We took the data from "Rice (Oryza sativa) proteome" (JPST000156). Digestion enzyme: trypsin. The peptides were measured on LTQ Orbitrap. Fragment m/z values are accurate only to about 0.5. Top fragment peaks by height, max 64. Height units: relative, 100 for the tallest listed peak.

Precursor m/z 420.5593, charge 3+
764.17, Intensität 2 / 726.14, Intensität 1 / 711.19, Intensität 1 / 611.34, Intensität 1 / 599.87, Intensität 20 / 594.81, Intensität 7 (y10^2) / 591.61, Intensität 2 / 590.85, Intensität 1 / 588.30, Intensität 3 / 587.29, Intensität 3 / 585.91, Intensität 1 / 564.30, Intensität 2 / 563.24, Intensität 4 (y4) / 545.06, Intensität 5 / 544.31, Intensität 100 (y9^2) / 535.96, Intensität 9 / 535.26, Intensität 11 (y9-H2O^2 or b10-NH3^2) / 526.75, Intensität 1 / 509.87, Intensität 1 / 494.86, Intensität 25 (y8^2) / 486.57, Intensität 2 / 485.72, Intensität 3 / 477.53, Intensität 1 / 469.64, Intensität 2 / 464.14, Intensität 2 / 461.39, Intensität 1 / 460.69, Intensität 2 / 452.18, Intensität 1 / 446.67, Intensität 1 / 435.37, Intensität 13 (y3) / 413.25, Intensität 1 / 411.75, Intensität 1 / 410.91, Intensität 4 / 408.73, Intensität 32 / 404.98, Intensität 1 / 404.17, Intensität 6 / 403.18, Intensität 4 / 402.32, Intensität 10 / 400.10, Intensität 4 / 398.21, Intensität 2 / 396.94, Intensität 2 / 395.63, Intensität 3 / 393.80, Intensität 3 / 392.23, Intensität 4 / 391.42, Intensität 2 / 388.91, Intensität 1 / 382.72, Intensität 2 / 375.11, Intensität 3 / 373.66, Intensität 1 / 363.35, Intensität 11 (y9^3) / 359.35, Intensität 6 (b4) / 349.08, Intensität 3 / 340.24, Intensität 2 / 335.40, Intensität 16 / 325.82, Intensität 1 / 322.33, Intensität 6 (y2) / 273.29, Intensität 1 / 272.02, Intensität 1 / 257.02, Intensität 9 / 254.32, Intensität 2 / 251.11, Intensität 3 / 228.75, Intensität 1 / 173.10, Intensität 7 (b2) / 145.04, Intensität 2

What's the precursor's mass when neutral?
1258.656 Da, from (m/z − 1.00728) × 3.

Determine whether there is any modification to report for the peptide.
Nope.

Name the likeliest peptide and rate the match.
* ATVSHNSQLFR - secure, 99%

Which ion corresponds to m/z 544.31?
That's y9^2 at m/z 544.31, in other words the last 9 residues (VSHNSQLFR), charge 2+.

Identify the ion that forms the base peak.
Ion y9^2 is the peak at m/z 544.31: the last 9 residues (VSHNSQLFR), charge 2+.

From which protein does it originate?
NADH-cytochrome b5 reductase (Os01g0174300, Q0JQA1), residues 70 to 80 (not unique: other genes encoding it, 1).

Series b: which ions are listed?
b2 and b4.